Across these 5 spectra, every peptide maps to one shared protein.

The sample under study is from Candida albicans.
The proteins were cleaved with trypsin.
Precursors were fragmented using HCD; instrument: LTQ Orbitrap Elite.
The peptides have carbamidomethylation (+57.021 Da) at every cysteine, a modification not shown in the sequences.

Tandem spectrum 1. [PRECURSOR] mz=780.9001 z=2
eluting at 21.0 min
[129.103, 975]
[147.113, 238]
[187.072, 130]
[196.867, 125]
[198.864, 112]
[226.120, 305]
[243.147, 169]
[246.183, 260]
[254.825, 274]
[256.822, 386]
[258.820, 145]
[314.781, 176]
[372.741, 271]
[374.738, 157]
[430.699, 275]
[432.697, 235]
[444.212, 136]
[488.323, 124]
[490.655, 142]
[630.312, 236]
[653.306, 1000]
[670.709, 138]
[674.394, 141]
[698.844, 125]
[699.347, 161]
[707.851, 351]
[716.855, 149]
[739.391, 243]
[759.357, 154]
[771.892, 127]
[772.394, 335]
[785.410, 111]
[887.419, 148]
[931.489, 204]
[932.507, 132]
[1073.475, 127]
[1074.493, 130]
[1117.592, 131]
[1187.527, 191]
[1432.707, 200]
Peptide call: KGEESVEQGENKVK (prob. 99%)
Peak annotations:
[129.103, 975] y1-H2O
[147.113, 238] y1
[187.072, 130] unassigned
[196.867, 125] unassigned
[198.864, 112] unassigned
[226.120, 305] unassigned
[243.147, 169] unassigned
[246.183, 260] y2
[254.825, 274] unassigned
[256.822, 386] unassigned
[258.820, 145] unassigned
[314.781, 176] unassigned
[372.741, 271] unassigned
[374.738, 157] unassigned
[430.699, 275] unassigned
[432.697, 235] unassigned
[444.212, 136] b4
[488.323, 124] y4
[490.655, 142] unassigned
[630.312, 236] b6
[653.306, 1000] unassigned
[670.709, 138] unassigned
[674.394, 141] y6
[698.844, 125] b13-H2O++
[699.347, 161] b13-H2O++ 13C
[707.851, 351] b13++
[716.855, 149] y13++
[739.391, 243] unassigned
[759.357, 154] b7
[771.892, 127] precursor-H2O++
[772.394, 335] precursor-NH3++
[785.410, 111] unassigned
[887.419, 148] b8
[931.489, 204] y8
[932.507, 132] unassigned
[1073.475, 127] b10
[1074.493, 130] unassigned
[1117.592, 131] y10
[1187.527, 191] b11
[1432.707, 200] y13

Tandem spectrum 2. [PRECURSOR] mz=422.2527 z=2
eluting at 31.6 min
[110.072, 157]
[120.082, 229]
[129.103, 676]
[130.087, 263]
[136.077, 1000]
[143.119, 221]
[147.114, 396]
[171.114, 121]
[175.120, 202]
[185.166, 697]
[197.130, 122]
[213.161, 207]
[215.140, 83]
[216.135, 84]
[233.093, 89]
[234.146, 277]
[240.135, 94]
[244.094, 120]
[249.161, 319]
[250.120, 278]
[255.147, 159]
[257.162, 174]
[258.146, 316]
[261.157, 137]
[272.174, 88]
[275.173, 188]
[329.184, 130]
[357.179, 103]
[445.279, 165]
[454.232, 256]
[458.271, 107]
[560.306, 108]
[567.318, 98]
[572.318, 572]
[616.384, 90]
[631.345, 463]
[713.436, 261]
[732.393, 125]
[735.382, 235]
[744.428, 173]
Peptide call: VLADGIQK (prob. 99%)
Peak annotations:
[110.072, 157] unassigned
[120.082, 229] unassigned
[129.103, 676] y1-H2O
[130.087, 263] y1-NH3
[136.077, 1000] unassigned
[143.119, 221] unassigned
[147.114, 396] y1
[171.114, 121] unassigned
[175.120, 202] unassigned
[185.166, 697] a2
[197.130, 122] unassigned
[213.161, 207] b2
[215.140, 83] unassigned
[216.135, 84] unassigned
[233.093, 89] unassigned
[234.146, 277] unassigned
[240.135, 94] unassigned
[244.094, 120] int(ADG)
[249.161, 319] unassigned
[250.120, 278] unassigned
[255.147, 159] unassigned
[257.162, 174] y2-H2O
[258.146, 316] y2-NH3
[261.157, 137] unassigned
[272.174, 88] unassigned
[275.173, 188] y2
[329.184, 130] unassigned
[357.179, 103] int(LADG)
[445.279, 165] y4
[454.232, 256] unassigned
[458.271, 107] unassigned
[560.306, 108] y5
[567.318, 98] unassigned
[572.318, 572] unassigned
[616.384, 90] unassigned
[631.345, 463] y6
[713.436, 261] unassigned
[732.393, 125] unassigned
[735.382, 235] unassigned
[744.428, 173] y7

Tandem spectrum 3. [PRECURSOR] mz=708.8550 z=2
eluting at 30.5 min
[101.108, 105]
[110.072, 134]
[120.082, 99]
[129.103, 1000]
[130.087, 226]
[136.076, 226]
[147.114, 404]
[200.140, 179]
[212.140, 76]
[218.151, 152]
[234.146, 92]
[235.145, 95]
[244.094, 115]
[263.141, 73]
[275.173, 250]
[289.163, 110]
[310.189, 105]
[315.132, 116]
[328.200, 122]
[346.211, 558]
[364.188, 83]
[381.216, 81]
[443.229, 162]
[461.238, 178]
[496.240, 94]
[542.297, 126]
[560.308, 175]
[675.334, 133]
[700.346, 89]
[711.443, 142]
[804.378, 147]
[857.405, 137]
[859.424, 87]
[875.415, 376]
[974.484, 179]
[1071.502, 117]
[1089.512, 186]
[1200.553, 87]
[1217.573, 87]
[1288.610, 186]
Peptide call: KAQDVAEDVDAGAK (prob. 99%)
Peak annotations:
[101.108, 105] a1
[110.072, 134] unassigned
[120.082, 99] unassigned
[129.103, 1000] y1-H2O
[130.087, 226] y1-NH3
[136.076, 226] unassigned
[147.114, 404] y1
[200.140, 179] b2
[212.140, 76] unassigned
[218.151, 152] y2
[234.146, 92] unassigned
[235.145, 95] unassigned
[244.094, 115] int(QD)
[263.141, 73] unassigned
[275.173, 250] y3
[289.163, 110] unassigned
[310.189, 105] b3-H2O
[315.132, 116] int(AQD)
[328.200, 122] b3
[346.211, 558] y4
[364.188, 83] unassigned
[381.216, 81] unassigned
[443.229, 162] b4
[461.238, 178] y5
[496.240, 94] unassigned
[542.297, 126] b5
[560.308, 175] y6
[675.334, 133] y7
[700.346, 89] precursor-NH3++
[711.443, 142] unassigned
[804.378, 147] y8
[857.405, 137] b8
[859.424, 87] unassigned
[875.415, 376] y9
[974.484, 179] y10
[1071.502, 117] b10
[1089.512, 186] y11
[1200.553, 87] y12-NH3
[1217.573, 87] y12
[1288.610, 186] y13

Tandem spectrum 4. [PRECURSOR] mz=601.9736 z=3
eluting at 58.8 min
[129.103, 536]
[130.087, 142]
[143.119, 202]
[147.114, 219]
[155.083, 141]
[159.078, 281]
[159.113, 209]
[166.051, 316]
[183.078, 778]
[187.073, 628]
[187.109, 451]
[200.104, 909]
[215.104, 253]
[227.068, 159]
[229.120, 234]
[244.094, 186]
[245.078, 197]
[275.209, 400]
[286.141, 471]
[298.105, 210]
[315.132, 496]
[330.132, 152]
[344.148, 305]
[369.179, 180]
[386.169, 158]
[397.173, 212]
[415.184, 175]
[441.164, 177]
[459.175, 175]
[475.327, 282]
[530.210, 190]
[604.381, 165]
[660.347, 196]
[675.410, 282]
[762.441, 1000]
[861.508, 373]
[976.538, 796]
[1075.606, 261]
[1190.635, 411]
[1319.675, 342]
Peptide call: AQDAVEDVDVSAESIKK (prob. 99%)
Peak annotations:
[129.103, 536] y1-H2O
[130.087, 142] y1-NH3
[143.119, 202] unassigned
[147.114, 219] y1
[155.083, 141] unassigned
[159.078, 281] int(SA)
[159.113, 209] int(VS-CO)
[166.051, 316] unassigned
[183.078, 778] b2-NH3
[187.073, 628] int(DA)
[187.109, 451] int(VS)
[200.104, 909] b2
[215.104, 253] int(DV)
[227.068, 159] int(ED-H2O)
[229.120, 234] int(VE)
[244.094, 186] int(QD)
[245.078, 197] int(ED)
[275.209, 400] y2
[286.141, 471] int(DAV)
[298.105, 210] b3-NH3
[315.132, 496] b3
[330.132, 152] int(DVD)
[344.148, 305] int(VED)
[369.179, 180] unassigned
[386.169, 158] b4
[397.173, 212] unassigned
[415.184, 175] int(DAVE)
[441.164, 177] unassigned
[459.175, 175] int(EDVD)
[475.327, 282] y4
[530.210, 190] unassigned
[604.381, 165] unassigned
[660.347, 196] y12++
[675.410, 282] y6
[762.441, 1000] y7
[861.508, 373] y8
[976.538, 796] y9
[1075.606, 261] y10
[1190.635, 411] y11
[1319.675, 342] y12

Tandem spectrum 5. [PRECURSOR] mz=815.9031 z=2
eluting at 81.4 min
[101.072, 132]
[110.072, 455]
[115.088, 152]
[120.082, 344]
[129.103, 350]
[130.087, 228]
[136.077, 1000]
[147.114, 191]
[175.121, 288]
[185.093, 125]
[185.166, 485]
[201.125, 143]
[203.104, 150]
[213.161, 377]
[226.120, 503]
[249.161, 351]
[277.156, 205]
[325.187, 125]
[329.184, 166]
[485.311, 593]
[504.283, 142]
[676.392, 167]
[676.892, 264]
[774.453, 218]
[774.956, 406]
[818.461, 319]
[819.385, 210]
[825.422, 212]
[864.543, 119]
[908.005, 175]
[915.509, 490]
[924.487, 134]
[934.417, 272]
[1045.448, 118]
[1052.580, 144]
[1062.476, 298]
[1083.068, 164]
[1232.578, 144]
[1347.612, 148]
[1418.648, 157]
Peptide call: VLADGIQDAEDLSER (prob. 99%)
Peak annotations:
[101.072, 132] imm Q
[110.072, 455] unassigned
[115.088, 152] unassigned
[120.082, 344] unassigned
[129.103, 350] unassigned
[130.087, 228] unassigned
[136.077, 1000] unassigned
[147.114, 191] unassigned
[175.121, 288] y1
[185.093, 125] unassigned
[185.166, 485] a2
[201.125, 143] unassigned
[203.104, 150] unassigned
[213.161, 377] b2
[226.120, 503] unassigned
[249.161, 351] unassigned
[277.156, 205] unassigned
[325.187, 125] unassigned
[329.184, 166] unassigned
[485.311, 593] unassigned
[504.283, 142] y4
[676.392, 167] unassigned
[676.892, 264] unassigned
[774.453, 218] unassigned
[774.956, 406] unassigned
[818.461, 319] unassigned
[819.385, 210] y7
[825.422, 212] unassigned
[864.543, 119] unassigned
[908.005, 175] unassigned
[915.509, 490] unassigned
[924.487, 134] unassigned
[934.417, 272] y8
[1045.448, 118] y9-NH3
[1052.580, 144] unassigned
[1062.476, 298] y9
[1083.068, 164] unassigned
[1232.578, 144] y11
[1347.612, 148] y12
[1418.648, 157] y13

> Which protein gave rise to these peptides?
Asr2p (ASR2, A0A1D8PTU7).

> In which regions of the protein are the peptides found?
KGEESVEQGENKVK (39-52), VLADGIQK (65-72), AQDAVEDVDVSAESIKK (109-125), KAQDVAEDVDAGAK (180-193), VLADGIQDAEDLSER (209-223).

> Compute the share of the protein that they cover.
68/258 residues (26%).